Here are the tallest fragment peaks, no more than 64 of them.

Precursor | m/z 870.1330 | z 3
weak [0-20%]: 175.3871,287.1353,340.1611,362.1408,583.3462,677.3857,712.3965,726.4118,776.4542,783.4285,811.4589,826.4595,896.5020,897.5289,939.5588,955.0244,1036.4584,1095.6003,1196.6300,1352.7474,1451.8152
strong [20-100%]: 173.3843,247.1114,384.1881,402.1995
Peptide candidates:
#1 SLGGVGLIELGEAVGVVAAQSIGEPGTQ [60%]
Neutral mass: 2607.377 Da
Interpreted peaks:
y4 402.1995
y4-18 384.1881
b15 1352.7474
b16 1451.8152
b9 826.4595
b10 939.5588
y3-18 287.1353

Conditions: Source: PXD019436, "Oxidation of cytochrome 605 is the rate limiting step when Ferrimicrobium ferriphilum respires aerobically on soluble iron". Sample organism: Ferrimicrobium acidiphilum DSM 19497. The sample: strain: DSM 19497; material: cells. The protein sample was treated with trypsin for digestion. Instrument: Orbitrap Fusion, HCD.